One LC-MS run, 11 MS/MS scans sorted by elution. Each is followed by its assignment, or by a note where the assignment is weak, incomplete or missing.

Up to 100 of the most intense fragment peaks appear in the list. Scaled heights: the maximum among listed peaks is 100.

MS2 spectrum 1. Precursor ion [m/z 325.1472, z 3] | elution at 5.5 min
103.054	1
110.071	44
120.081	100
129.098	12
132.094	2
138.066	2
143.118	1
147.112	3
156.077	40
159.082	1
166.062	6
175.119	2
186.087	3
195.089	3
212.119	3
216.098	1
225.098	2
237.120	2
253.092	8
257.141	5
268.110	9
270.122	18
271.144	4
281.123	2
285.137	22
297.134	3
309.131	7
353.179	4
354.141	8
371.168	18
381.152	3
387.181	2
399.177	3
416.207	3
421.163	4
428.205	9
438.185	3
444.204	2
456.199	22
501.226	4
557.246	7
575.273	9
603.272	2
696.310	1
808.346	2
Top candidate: FHGGGFTNH (99%)
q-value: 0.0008 | Order not shown by the fragments: F1-H2
Fragment assignments: H immonium at 110.071, F immonium at 120.081, y1-H2O at 138.066, y1 at 156.077, y3^2+ at 186.087, HG internal at 195.089, TN internal at 216.098, y2-NH3 at 253.092, a2 at 257.141, y2 at 270.122, b2 at 285.137, HGGG internal at 309.131, y3-NH3 at 354.141, y3 at 371.168, b4 at 399.177, a5 at 428.205, b5-H2O at 438.185, b5 at 456.199, y5-H2O at 557.246, a6 at 575.273, b6 at 603.272, y8-H2O at 808.346

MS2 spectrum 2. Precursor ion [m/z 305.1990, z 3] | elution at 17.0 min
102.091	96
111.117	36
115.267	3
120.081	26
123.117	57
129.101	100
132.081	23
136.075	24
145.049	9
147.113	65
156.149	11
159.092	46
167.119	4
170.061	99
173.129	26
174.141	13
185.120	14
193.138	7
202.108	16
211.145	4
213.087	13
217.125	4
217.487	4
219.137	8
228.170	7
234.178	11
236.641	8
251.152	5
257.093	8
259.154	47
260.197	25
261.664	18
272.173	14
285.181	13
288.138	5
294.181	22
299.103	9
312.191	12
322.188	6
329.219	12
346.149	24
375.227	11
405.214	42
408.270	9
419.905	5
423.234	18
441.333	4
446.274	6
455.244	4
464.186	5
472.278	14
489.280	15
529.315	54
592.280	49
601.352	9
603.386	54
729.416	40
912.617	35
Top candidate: KVTLPDLK (80%)
Fragment assignments: y1-H2O at 129.101, y1 at 147.113, b2-NH3 at 211.145, b2 at 228.170, y4^2+ at 236.641, y2 at 260.197, b3-NH3 at 312.191, b3 at 329.219, y3 at 375.227, y4-NH3 at 455.244, y4 at 472.278

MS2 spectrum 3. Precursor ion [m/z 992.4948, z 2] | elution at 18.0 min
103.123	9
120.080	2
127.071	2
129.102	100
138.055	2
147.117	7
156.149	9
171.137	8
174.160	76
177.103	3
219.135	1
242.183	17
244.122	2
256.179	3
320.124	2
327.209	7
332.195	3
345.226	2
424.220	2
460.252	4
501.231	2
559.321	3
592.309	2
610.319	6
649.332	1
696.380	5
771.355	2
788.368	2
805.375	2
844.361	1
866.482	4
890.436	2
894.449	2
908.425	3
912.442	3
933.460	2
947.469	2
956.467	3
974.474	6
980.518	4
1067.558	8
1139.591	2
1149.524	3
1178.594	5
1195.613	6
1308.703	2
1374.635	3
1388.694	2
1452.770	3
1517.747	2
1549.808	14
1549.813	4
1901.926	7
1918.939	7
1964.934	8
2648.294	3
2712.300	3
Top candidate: GFDNPSGLQSNGLHVQGQK isolated at M+1 (85%)
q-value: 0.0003 | Order not shown by the fragments: G1-D3, S6-G7, G12-L13, G17-K19
Fragment assignments: F immonium at 120.080, y1-H2O at 129.102, a2 at 177.103, b3 at 320.124, y3 at 332.195, y4 at 460.252, y5 at 559.321, y6 at 696.380, y8 at 866.482, y9 at 980.518, y10 at 1067.558, y11-NH3 at 1178.594, y11 at 1195.613, y12 at 1308.703, y14 at 1452.770, y15 at 1549.808

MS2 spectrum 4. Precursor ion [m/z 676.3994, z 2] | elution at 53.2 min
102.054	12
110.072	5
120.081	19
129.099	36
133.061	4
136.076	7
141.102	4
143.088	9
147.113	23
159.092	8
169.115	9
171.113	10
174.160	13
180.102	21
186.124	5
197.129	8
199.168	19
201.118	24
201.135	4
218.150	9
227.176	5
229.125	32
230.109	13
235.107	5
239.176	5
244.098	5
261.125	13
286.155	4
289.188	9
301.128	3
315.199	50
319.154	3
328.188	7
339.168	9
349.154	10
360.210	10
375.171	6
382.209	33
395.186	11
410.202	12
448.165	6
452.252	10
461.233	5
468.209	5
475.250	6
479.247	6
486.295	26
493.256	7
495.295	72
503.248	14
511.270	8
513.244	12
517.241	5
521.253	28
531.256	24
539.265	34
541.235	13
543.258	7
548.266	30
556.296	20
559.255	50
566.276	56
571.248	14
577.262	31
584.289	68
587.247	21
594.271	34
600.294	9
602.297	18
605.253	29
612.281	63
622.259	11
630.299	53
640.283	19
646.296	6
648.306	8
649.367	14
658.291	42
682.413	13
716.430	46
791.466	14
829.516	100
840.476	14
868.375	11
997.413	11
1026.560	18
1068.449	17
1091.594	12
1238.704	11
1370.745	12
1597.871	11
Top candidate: LGAN(-17.03)AILGVSLAAAK (40%)
Fragment assignments: y1 at 147.113, b2 at 171.113, y2 at 218.150, y3 at 289.188, b4 at 339.168, a5 at 382.209, b5 at 410.202, y8 at 716.430, y9 at 829.516, y14 at 1238.704

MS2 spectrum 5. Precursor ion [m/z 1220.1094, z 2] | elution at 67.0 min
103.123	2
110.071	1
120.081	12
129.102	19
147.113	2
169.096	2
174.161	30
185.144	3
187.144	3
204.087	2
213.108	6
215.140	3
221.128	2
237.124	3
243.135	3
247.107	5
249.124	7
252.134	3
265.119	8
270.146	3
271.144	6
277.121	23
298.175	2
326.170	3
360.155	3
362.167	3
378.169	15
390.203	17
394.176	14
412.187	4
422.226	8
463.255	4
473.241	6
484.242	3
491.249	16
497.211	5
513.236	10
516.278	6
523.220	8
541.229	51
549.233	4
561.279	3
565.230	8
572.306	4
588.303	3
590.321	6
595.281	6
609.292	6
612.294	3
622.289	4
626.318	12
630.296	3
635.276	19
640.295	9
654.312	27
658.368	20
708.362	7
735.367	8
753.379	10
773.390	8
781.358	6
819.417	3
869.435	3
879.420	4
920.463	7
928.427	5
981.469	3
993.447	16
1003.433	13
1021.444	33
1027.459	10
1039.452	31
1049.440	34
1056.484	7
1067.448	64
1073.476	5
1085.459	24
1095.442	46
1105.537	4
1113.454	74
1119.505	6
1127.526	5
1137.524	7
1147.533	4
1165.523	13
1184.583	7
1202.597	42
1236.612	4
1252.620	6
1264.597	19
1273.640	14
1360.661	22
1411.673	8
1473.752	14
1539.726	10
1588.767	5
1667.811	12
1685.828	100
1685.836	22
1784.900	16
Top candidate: YTFEIVPDISAPNAFDHVFQK isolated at M+1 (99%)
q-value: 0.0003 | Order not shown by the fragments: Y1-T2, N13-A14, H17-Q20
Fragment assignments: H immonium at 110.071, F immonium at 120.081, y1-H2O at 129.102, y1 at 147.113, a2 at 237.124, b2-H2O at 247.107, b2 at 265.119, PDI internal at 326.170, TFE-H2O internal at 360.155, TFE internal at 378.169, FEI internal at 390.203, b3-H2O at 394.176, b3 at 412.187, PDISA internal at 484.242, TFEI internal at 491.249, a4 at 513.236, b4-H2O at 523.220, b4 at 541.229, a5 at 626.318, b5 at 654.312, y5 at 658.368, b6-H2O at 735.367, b6 at 753.379, y6 at 773.390, y7 at 920.463, y9 at 1105.537, y10-H2O at 1184.583, y10 at 1202.597, b11 at 1236.612, y11 at 1273.640, y12 at 1360.661, y13 at 1473.752, y14 at 1588.767, y15-H2O at 1667.811, y15 at 1685.828, y16 at 1784.900

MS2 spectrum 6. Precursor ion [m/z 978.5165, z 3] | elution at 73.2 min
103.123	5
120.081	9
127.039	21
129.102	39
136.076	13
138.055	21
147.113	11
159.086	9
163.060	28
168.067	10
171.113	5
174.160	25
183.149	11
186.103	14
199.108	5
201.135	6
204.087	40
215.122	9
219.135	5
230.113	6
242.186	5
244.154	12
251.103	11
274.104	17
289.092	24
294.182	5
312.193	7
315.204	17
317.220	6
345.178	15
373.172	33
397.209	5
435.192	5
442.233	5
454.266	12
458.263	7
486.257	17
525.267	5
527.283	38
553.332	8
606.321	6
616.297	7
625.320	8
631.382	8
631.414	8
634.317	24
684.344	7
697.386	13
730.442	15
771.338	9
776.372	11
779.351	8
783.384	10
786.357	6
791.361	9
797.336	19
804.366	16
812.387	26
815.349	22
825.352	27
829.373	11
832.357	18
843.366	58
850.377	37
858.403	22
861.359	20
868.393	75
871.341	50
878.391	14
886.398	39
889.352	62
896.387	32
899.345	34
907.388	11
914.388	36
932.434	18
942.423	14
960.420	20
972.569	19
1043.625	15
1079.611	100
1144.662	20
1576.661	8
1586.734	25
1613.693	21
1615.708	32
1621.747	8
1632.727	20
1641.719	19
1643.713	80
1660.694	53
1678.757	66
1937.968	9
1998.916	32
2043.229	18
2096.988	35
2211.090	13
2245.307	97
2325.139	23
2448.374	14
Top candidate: ASDVIPTITWGTSPQDALPITAAVPDPAK isolated at M+1 (90%)
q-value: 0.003 | Order not shown by the fragments: A1-D3, P6-L18, P19-A22, A23-V24, P25-D26, P27-A28
Fragment assignments: y1-H2O at 129.102, y1 at 147.113, b3 at 274.104, y3 at 315.204, a4 at 345.178, b4 at 373.172, a5 at 458.263, b5 at 486.257, y5 at 527.283, y7 at 697.386, y11 at 1079.611

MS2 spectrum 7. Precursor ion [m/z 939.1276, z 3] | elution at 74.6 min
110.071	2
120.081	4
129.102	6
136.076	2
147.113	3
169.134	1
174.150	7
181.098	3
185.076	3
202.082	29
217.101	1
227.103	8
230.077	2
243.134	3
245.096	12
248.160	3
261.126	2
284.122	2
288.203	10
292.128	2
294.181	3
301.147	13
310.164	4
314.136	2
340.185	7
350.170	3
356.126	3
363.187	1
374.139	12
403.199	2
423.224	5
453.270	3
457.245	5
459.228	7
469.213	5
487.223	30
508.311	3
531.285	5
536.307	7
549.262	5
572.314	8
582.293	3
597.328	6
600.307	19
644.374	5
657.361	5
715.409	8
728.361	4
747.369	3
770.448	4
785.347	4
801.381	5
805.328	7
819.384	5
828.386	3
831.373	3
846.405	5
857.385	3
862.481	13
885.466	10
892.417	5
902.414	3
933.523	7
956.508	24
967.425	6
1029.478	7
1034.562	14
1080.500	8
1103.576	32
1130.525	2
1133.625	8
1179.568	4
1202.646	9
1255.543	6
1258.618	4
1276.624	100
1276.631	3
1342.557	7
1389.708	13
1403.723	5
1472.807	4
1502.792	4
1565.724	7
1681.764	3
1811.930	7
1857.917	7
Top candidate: NDGNPDTHSFVASPEIVTAFAIAGDLR isolated at M+1 (90%)
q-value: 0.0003 | Order not shown by the fragments: N1-D2, G3-A12, P14-I16, A23-D25, L26-R27
Fragment assignments: H immonium at 110.071, F immonium at 120.081, a2 at 202.082, b2 at 230.077, y2 at 288.203, PDT internal at 314.136, PEI internal at 340.185, y8-NH3^2+ at 423.224, y5 at 531.285, y6 at 644.374, y7 at 715.409, y8 at 862.481, y9 at 933.523, y10 at 1034.562, y11 at 1133.625, b12 at 1255.543, b13 at 1342.557, y14 at 1472.807, b16 at 1681.764

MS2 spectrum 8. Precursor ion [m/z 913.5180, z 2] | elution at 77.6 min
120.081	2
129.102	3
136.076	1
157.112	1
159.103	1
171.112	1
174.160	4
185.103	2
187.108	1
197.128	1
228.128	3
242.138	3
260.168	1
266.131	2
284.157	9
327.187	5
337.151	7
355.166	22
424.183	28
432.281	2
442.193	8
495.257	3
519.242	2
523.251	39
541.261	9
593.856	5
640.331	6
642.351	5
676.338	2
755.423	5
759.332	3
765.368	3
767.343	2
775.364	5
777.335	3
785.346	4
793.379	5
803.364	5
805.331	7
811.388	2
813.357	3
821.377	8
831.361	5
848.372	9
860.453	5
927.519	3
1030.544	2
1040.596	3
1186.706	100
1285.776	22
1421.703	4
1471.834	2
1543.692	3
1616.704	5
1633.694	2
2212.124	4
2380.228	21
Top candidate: Q(-17.03)ATASVVPSASSLVITALK (35%)
Fragment assignments: y1-H2O at 129.102, SV internal at 187.108, VP internal at 197.128, b4-H2O at 337.151, b4 at 355.166, b5-H2O at 424.183, y4 at 432.281, b5 at 442.193, b6-H2O at 523.251, b6 at 541.261, y12^2+ at 593.856, b7 at 640.331, y12 at 1186.706, y13 at 1285.776

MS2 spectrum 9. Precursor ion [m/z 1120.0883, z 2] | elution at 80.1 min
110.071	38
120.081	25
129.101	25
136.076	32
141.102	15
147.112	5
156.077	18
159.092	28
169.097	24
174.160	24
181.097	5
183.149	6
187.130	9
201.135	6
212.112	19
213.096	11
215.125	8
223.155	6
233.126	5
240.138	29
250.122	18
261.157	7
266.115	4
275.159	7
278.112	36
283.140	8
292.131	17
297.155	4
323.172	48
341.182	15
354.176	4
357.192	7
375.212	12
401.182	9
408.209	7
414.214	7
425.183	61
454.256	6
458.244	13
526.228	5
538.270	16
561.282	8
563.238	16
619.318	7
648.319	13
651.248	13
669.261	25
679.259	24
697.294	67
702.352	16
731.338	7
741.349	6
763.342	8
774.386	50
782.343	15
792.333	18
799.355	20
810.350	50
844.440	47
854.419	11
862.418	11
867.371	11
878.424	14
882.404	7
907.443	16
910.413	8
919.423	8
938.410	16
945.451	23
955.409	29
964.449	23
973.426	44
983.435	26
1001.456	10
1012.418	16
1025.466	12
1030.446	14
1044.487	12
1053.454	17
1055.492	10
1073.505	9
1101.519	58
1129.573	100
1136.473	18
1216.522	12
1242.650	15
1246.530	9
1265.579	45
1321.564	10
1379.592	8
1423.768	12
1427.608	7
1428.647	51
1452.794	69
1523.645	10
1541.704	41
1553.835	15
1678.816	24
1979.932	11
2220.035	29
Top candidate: NYFLFTPLLPSTPVGTVDEK isolated at M+1 (99%)
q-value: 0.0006 | Order not shown by the fragments: N1-Y2, P7-L8, P10-T12, P13-V14, G15-E19
Fragment assignments: F immonium at 120.081, y1-H2O at 129.101, Y immonium at 136.076, y1 at 147.112, a2 at 250.122, b2 at 278.112, b3 at 425.183, b4 at 538.270, y6 at 648.319, y8 at 844.440, y11 at 1129.573, y12 at 1242.650, y14 at 1452.794, y15 at 1553.835

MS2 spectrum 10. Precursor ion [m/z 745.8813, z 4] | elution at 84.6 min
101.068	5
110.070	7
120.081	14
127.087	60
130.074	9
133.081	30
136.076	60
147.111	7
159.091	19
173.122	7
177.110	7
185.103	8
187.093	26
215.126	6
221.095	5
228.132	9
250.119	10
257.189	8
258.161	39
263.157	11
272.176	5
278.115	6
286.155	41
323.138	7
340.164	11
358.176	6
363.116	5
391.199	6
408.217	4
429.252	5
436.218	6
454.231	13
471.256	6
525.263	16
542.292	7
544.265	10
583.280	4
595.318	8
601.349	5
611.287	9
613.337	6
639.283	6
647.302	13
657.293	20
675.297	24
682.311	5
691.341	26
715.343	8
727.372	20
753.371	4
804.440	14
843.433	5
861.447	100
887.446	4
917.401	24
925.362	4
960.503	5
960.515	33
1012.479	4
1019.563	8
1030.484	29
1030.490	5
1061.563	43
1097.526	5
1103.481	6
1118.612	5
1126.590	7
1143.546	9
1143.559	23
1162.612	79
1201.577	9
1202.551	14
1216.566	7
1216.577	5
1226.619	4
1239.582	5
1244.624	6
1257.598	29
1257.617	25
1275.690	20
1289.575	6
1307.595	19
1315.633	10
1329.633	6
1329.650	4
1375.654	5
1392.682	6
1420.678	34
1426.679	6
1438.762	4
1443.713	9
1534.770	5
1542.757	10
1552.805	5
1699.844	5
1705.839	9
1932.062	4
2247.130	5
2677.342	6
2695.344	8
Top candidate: VWLSFTHDTDILNYLTTVGLFDD(-18.01)GKK (65%); alternatively VWLSFTHDTDILNYLTTVGLFD(-18.01)DGKK (5%)
Fragment assignments, taking the likeliest candidate: H immonium at 110.070, F immonium at 120.081, Y immonium at 136.076, y1 at 147.111, W immonium at 159.091, y4^2+ at 215.126, NY-CO internal at 250.119, a2 at 258.161, NY internal at 278.115, b2 at 286.155, LNY internal at 391.199, y4 at 429.252, y5 at 544.265, y6 at 691.341, y8-H2O at 843.433, y8 at 861.447, y9 at 960.515, y10 at 1061.563, y11 at 1162.612, b10 at 1202.551, y12 at 1275.690, b11 at 1315.633, y13 at 1438.762, y14-H2O at 1534.770, b13 at 1542.757, y14 at 1552.805, b14 at 1705.839, y20 at 2247.130, y24-H2O at 2677.342, y24 at 2695.344

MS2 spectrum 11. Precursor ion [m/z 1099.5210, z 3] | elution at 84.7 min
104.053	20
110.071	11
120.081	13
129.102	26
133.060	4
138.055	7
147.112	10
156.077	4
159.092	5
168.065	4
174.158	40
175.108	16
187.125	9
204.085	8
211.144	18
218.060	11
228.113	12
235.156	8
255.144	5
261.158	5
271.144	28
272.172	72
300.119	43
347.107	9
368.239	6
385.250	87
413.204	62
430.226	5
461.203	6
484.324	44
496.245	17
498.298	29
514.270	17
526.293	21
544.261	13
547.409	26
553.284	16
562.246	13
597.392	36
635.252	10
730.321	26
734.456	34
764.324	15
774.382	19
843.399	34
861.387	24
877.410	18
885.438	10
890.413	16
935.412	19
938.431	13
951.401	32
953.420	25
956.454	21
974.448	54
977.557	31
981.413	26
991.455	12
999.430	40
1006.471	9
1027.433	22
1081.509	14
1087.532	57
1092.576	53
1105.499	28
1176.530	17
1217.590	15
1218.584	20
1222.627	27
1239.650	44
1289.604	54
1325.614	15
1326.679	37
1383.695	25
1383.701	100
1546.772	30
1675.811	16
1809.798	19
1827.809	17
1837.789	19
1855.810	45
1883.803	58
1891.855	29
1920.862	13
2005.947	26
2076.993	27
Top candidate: LPSDITTDMLMAINCEYGSFDNEHLVLPR isolated at M+2 (98%)
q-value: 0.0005 | Order not shown by the fragments: L1-P2, S3-D4, T6-D8, I13-C15, N22-E23, H24-L25, P28-R29
Fragment assignments: M immonium at 104.053, H immonium at 110.071, F immonium at 120.081, b2 at 211.144, NC internal at 218.060, y2-NH3 at 255.144, y2 at 272.172, PSD internal at 300.119, y3 at 385.250, b4 at 413.204, TDML internal at 461.203, y4 at 484.324, b5 at 526.293, y6 at 734.456, b8 at 843.399, y16-NH3^2+ at 938.431, b9 at 974.448, y8 at 977.557, b10 at 1087.532, y9 at 1092.576, b11 at 1218.584, y10-NH3 at 1222.627, y10 at 1239.650, b12 at 1289.604, y23-H2O^2+ at 1325.614, y11 at 1326.679, y12 at 1383.701, y13 at 1546.772, y14 at 1675.811, y17 at 2005.947, y18 at 2076.993

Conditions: Proteolysis: trypsin.